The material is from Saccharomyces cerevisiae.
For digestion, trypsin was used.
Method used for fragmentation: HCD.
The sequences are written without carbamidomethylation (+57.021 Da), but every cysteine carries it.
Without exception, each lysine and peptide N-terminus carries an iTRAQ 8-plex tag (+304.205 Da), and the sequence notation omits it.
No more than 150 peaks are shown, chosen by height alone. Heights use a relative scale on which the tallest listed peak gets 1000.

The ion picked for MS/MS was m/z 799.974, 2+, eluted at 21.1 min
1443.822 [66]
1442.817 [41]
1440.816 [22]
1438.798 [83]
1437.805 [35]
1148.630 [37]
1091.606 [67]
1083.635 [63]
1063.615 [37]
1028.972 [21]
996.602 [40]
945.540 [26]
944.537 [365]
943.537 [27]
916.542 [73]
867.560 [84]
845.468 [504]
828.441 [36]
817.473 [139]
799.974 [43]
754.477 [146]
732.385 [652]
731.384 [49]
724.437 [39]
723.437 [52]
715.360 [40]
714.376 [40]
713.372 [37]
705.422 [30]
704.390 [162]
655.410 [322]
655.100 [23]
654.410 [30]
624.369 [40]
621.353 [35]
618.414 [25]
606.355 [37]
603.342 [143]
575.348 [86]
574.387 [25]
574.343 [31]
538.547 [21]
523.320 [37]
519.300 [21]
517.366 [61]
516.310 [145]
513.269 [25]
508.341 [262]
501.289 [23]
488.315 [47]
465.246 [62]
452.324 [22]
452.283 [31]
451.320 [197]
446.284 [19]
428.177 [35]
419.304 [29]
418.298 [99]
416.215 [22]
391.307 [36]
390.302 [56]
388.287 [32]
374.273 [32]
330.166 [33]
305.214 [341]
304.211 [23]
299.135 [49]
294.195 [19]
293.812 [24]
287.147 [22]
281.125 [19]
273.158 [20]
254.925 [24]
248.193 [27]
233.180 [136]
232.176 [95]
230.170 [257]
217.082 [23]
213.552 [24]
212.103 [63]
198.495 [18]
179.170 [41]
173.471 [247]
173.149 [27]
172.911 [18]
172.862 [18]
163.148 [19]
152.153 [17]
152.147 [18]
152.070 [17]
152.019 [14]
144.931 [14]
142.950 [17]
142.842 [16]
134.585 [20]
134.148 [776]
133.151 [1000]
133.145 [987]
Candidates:
1. PNSELVFGK [0.99]
Molecular formula: C59[13C]14H119N17[15N]2O20; Calculated monoisotopic mass: 1597.9289 Da; Explained intensity: 43%; Cleavages seen: 7 of 8; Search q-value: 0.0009; Species: Saccharomyces cerevisiae; Neutral mass: 1597.933 Da
Identified fragments:
- 451.320: y1 +K
- 508.341: y2 +G
- 655.410: y3 +F
- 754.477: y4 +V
- 867.560: y5 +L
- 996.602: y6 +E
- 1083.635: y7 +S
- 516.310: b2 +PN
- 603.342: b3 +S
- 732.385: b4 +E
- 845.468: b5 +L
- 944.537: b6 +V
- 1091.606: b7 +F
- 1148.630: b8 +G
- 714.376: b4-H2O
- 715.360: b4-NH3
- 828.441: b5-NH3
- 374.273: a1
- 488.315: a2
- 575.348: a3
- 704.390: a4
- 817.473: a5
- 916.542: a6
- 1063.615: a7
- 799.974: precursor²⁺
- 330.166: int. SEL
- 305.214: cleaved tag
- 452.324: y1 13C
- 945.540: b6 13C